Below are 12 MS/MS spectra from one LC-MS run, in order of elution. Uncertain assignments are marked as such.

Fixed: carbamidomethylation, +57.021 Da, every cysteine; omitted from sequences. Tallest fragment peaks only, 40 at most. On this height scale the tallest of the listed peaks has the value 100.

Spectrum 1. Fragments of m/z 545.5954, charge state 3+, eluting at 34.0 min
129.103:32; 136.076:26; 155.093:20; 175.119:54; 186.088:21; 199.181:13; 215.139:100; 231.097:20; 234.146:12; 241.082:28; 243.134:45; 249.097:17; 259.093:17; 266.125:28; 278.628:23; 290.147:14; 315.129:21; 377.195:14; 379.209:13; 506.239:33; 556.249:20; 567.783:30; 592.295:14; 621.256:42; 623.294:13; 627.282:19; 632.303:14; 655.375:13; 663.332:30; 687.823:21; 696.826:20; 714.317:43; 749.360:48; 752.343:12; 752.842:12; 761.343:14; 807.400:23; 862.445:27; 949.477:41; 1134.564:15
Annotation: y1+ = 175.12, y3+ = 377.20, y4+ = 506.24, y6+ = 749.36, y7+ = 862.45, y8+ = 949.48, y10+ = 1134.56, y10++ = 567.78, y11++ = 632.30, y12++ = 696.83, y13++ = 761.34, b2+ = 243.13, y11-H2O++ = 623.29, y12-H2O++ = 687.82, y13-H2O++ = 752.34, a2+ = 215.14, GQ internal = 186.09, EE-CO internal = 231.10, EE-H2O internal = 241.08, EE internal = 259.09, EGQ internal = 315.13, y13-H2O++ 13C = 752.84
Best candidate: LEEEGQSLKDEMAR
ID confidence: firm
Runners-up: none close
Molecular formula: C66H111N19O27S
Source protein: Glial fibrillary acidic protein (GFAP, A0ABI7WV05)
Observed mass: 1633.764 Da
Stretches of unproven order: G5-Q6, K9-D10, M12-A13
Likely also present: HQLLEADISAHEDR, charge 3, m/z 545.27; its peaks: b2+ = 266.13, y2+ = 290.15, b3+ = 379.21, y4+ = 556.25, y5+ = 627.28, y6+ = 714.32, b7+ = 807.40

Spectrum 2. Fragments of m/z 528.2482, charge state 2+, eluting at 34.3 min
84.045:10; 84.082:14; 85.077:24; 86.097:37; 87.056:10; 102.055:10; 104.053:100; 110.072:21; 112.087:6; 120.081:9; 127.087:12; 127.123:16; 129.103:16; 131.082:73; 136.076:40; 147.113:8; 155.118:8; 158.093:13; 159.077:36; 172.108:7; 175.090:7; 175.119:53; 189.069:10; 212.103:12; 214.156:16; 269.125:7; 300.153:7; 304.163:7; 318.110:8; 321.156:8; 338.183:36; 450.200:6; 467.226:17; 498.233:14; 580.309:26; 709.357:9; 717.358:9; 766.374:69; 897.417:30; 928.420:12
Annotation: y1+ = 175.12, y2+ = 304.16, y3+ = 467.23, y4+ = 580.31, y5+ = 709.36, y6+ = 766.37, y7+ = 897.42, b2+ = 159.08, y1-NH3+ = 158.09, y3-NH3+ = 450.20, a2+ = 131.08, MG internal = 189.07, MGE internal = 318.11, E-H2O immonium = 84.05, L/I immonium = 86.10, E immonium = 102.06, M immonium = 104.05, R-NH3 immonium = 112.09, Y immonium = 136.08
Best candidate: SAMGELYER
ID confidence: firm
Runners-up: none close
Molecular formula: C44H70N12O16S
Source protein: IF rod domain-containing protein (NEFH, A0ABI7ZCU4)
Observed mass: 1054.482 Da
Stretches of unproven order: S1-A2

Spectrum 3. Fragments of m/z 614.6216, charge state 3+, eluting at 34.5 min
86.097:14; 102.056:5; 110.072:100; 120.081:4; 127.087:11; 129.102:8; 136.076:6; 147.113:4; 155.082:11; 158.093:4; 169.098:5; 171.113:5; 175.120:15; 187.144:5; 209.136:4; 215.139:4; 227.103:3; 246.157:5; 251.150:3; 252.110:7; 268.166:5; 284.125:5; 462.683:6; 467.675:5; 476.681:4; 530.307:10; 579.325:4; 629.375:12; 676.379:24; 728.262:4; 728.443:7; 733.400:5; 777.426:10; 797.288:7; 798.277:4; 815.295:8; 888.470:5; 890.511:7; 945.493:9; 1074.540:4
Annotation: y1+ = 175.12, y2+ = 246.16, y5+ = 579.33, y6+ = 676.38, y7+ = 777.43, y8+ = 890.51, b2+ = 252.11, b6+ = 728.26, b7+ = 815.30, b8++ = 476.68, y1-NH3+ = 158.09, b7-H2O+ = 797.29, b8-H2O++ = 467.68, PA internal = 169.10, AV internal = 171.11, LT-CO internal = 187.14, LT internal = 215.14, HL internal = 251.15, PAV internal = 268.17, L/I immonium = 86.10, H immonium = 110.07, Y immonium = 136.08
Best candidate: HNNCMASHLTPAVYAR
ID confidence: firm
Runners-up: none close
Molecular formula: C77H120N26O23S2
Source protein: Creatine kinase U-type, mitochondrial (CKMT1B, A0ABI8ACP1)
Observed mass: 1840.843 Da
Stretches of unproven order: H1-N2, N3-A6, A12-Y14

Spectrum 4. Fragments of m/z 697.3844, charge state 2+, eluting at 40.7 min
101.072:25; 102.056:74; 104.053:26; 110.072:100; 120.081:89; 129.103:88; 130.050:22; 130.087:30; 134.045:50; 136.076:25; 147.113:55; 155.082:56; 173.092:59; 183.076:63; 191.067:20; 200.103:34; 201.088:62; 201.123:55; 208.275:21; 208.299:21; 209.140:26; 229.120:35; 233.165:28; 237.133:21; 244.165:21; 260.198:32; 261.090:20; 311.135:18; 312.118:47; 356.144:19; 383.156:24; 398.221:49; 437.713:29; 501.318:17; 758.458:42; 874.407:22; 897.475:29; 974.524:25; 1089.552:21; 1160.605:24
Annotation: y1+ = 147.11, y2+ = 260.20, y8+ = 897.48, b3+ = 398.22, y1-H2O+ = 129.10, y1-NH3+ = 130.09, a2+ = 233.17, H immonium = 110.07, F immonium = 120.08
Best candidate: FIHVSHLNADIK
ID confidence: good
Runners-up: none close
Molecular formula: C64H100N18O17
Source protein: NADH dehydrogenase [ubiquinone] 1 alpha subcomplex subunit 9, mitochondrial (NDUFA9, A0ABI7ZGA4)
Observed mass: 1392.754 Da
Stretches of unproven order: F1-H3, S5-D10

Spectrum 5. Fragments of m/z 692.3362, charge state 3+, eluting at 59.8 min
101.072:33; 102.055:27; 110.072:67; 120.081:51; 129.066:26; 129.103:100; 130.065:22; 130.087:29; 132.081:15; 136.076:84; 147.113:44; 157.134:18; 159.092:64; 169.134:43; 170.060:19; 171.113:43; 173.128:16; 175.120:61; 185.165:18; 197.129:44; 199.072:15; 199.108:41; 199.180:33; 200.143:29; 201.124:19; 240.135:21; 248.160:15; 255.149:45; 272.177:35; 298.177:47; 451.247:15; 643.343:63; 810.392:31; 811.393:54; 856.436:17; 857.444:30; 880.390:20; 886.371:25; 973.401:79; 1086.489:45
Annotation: y1+ = 147.11, y1-H2O+ = 129.10, y1-NH3+ = 130.09, a2+ = 199.18, Q immonium = 101.07, E immonium = 102.06, H immonium = 110.07, Y immonium = 136.08
Best candidate: LLDAHEEQNIDSYTEAVK
ID confidence: tentative
Runners-up: none close
Observed mass: 2073.987 Da

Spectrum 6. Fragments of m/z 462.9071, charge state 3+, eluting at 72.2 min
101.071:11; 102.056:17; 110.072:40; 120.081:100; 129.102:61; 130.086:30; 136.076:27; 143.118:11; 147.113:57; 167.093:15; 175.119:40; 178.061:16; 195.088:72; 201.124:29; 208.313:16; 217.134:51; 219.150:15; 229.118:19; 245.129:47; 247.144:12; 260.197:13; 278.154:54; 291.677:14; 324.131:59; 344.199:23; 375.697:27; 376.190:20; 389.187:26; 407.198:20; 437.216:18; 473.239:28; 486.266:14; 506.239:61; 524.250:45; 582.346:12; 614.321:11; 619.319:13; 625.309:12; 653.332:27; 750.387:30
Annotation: y1+ = 147.11, y2+ = 278.15, y3+ = 407.20, y5+ = 653.33, y6+ = 750.39, y6++ = 375.70, b2+ = 195.09, b3+ = 324.13, b4+ = 437.22, b5+ = 524.25, y1-H2O+ = 129.10, y1-NH3+ = 130.09, y3-H2O+ = 389.19, b5-H2O+ = 506.24, b6-H2O+ = 619.32, a2+ = 167.09, LS internal = 201.12, PF-CO internal = 217.13, FV-CO internal = 219.15, VE internal = 229.12, PF internal = 245.13, FV internal = 247.14, PFV internal = 344.20, FVE internal = 376.19, PFVE internal = 473.24, E immonium = 102.06, H immonium = 110.07, F immonium = 120.08
Best candidate: GHELSIPFVEMK
ID confidence: firm
Runners-up: none close
Molecular formula: C63H99N15O18S
Source protein: Tenascin R (TNR, A0ABI7WG18)
Observed mass: 1385.699 Da
Stretches of unproven order: G1-H2, F8-V9

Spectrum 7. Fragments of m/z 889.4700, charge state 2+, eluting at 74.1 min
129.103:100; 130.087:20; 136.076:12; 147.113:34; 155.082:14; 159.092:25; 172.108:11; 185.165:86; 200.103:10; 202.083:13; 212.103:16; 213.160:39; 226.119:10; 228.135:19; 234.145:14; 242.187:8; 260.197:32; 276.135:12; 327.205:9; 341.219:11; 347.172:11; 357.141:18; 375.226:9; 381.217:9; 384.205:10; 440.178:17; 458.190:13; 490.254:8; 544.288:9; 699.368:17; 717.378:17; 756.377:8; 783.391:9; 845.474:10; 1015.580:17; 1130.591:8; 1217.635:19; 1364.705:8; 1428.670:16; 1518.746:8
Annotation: y1+ = 147.11, y2+ = 260.20, y3+ = 375.23, y4+ = 490.25, y6+ = 717.38, y7+ = 845.47, y9+ = 1015.58, y11+ = 1217.64, y12+ = 1364.71, y14++ = 783.39, b2+ = 213.16, b3+ = 327.21, b14+ = 1518.75, y1-H2O+ = 129.10, y1-NH3+ = 130.09, y2-H2O+ = 242.19, y6-H2O+ = 699.37, a2+ = 185.17, NS internal = 202.08, LN internal = 228.14, NIDD internal = 458.19
Best candidate: VLNSFSDGLKNIDDLK
ID confidence: firm
Runners-up: none close
Molecular formula: C78H128N20O27
Observed mass: 1776.925 Da
Stretches of unproven order: V1-L2, S6-D7, G8-L9, N11-I12

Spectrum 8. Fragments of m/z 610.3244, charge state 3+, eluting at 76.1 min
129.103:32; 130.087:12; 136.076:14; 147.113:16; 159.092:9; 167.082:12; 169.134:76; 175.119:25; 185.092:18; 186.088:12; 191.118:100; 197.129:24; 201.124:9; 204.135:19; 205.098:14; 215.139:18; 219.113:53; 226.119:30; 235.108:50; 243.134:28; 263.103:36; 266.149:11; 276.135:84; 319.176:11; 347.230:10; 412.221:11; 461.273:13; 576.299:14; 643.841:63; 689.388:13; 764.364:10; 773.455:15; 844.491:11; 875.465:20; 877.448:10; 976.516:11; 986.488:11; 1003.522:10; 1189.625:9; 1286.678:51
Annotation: y1+ = 147.11, y2+ = 204.14, y4+ = 461.27, y5+ = 576.30, y6+ = 689.39, y7+ = 875.47, y8+ = 1003.52, y10+ = 1189.63, y11+ = 1286.68, y11++ = 643.84, b2+ = 219.11, b3+ = 276.14, y1-H2O+ = 129.10, y1-NH3+ = 130.09, y8-NH3+ = 986.49, a2+ = 191.12, PS-H2O internal = 167.08, PV-CO internal = 169.13, PS internal = 185.09, PV internal = 197.13, FG internal = 205.10, GAP internal = 226.12, PSVQ internal = 412.22, W immonium = 159.09
Best candidate: AFGAPVPSVQWLDKEGK
ID confidence: firm
Runners-up: none close
Molecular formula: C85H129N21O24
Source protein: L1 cell adhesion molecule (L1CAM, A0ABI7VRW1)
Observed mass: 1827.951 Da
Stretches of unproven order: A1-F2, A4-V6, S8-V9, K14-E15

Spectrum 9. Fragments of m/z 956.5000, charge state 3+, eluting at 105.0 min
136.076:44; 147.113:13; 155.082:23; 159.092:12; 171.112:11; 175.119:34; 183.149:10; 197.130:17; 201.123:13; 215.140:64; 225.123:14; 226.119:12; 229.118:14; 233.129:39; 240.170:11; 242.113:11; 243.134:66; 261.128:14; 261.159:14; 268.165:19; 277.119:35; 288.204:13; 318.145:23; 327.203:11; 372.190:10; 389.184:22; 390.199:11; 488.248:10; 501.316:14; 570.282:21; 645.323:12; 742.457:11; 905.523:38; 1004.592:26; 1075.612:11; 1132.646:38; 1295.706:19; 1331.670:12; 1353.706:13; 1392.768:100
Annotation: y1+ = 147.11, y2+ = 261.16, y6+ = 645.32, b12-H2O++ = 570.28
Best candidate: (-17.03)-QVASHVGLHSASIPGILALDLCPADTNK
ID confidence: speculative
Runners-up: NPCGSLLALTLALFVGM(+15.99)GHAQRDPVGR via the M+1 peak (speculative)
Observed mass: 2866.478 Da

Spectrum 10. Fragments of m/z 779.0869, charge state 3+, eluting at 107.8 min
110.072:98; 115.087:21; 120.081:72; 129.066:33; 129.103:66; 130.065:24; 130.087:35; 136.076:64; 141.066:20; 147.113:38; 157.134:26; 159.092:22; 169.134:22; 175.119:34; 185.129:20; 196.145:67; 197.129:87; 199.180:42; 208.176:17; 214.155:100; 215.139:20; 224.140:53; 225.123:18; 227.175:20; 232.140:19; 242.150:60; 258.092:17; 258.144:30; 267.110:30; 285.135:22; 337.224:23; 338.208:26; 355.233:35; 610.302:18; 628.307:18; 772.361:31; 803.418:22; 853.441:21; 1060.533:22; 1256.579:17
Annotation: y1+ = 175.12, y2+ = 232.14, y7+ = 803.42, y9+ = 1060.53, b2+ = 185.13, a2+ = 157.13, H immonium = 110.07
Best candidate: IAEITHLQQQLQEAQQMLGR
ID confidence: good
Runners-up: none close
Molecular formula: C99H167N31O32S
Source protein: Intersectin 1 (ITSN1, A0ABI7YSG7)
Observed mass: 2334.239 Da
Stretches of unproven order: I1-A2, E3-L11, Q12-E13, A14-L18

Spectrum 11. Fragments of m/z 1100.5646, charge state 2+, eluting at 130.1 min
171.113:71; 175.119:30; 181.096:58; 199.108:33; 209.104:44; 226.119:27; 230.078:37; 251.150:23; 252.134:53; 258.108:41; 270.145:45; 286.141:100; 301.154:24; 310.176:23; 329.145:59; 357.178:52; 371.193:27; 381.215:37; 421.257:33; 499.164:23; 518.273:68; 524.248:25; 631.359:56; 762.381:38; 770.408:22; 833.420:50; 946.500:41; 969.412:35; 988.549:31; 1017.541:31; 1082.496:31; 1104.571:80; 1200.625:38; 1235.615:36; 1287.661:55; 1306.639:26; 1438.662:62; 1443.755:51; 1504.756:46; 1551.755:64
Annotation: y1+ = 175.12, y3+ = 421.26, y6+ = 762.38, y8+ = 988.55, y10+ = 1200.63, y11+ = 1287.66, y13+ = 1443.76, b2+ = 230.08, b3+ = 329.15, y4-H2O+ = 518.27, y14-NH3++ = 770.41, a3+ = 301.15
Best candidate: NDVLDSLGVSPDLLPEDFVR
ID confidence: good
Runners-up: none close
Molecular formula: C97H154N24O34
Source protein: SUMO-activating enzyme subunit 1 (SAE1, A0ABI8AEC6)
Observed mass: 2199.115 Da
Stretches of unproven order: N1-D2, L4-L7, G8-V9, P11-D12, P15-D17, F18-V19

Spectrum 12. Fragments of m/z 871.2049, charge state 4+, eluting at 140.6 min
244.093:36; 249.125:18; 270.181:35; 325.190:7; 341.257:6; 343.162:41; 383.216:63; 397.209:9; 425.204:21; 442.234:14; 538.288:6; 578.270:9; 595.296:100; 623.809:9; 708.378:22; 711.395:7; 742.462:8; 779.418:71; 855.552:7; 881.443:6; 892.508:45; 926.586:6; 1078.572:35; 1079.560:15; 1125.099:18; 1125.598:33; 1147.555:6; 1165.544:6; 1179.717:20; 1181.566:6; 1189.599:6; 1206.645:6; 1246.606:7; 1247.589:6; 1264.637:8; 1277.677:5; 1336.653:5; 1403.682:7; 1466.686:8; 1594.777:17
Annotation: y3+ = 383.22, y5+ = 595.30, y6+ = 708.38, y7+ = 779.42, y8+ = 892.51, y9+ = 1078.57, y10+ = 1206.65, y11+ = 1277.68, y24++ = 1336.65, b3+ = 270.18, b7+ = 711.40, b30+++ = 1079.56, y5-NH3+ = 578.27, y10-NH3+ = 1189.60, y16-NH3++ = 881.44, DQ internal = 244.09, VDQ internal = 343.16, AIPD internal = 397.21, VDQV internal = 442.23
Best candidate: VGIVDQVVPEDQVHSTALSVMAQWLAIPDHAR
ID confidence: good
Runners-up: none close
Molecular formula: C154H245N43O47S
Source protein: Enoyl-CoA delta isomerase 1 (ECI1, A0ABI7WFY7)
Observed mass: 3480.790 Da
Stretches of unproven order: V1-I3, V4-V7, P9-M21, P28-D29, A31-R32

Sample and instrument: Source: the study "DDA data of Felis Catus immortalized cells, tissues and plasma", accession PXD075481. Source species: Felis catus. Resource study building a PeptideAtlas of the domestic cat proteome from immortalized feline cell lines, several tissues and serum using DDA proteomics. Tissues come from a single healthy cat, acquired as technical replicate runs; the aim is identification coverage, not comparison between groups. Conditions of this sample: material: brain tissue; health: healthy. Digest: trypsin. The instrument was Q Exactive HF, and the fragmentation method was HCD.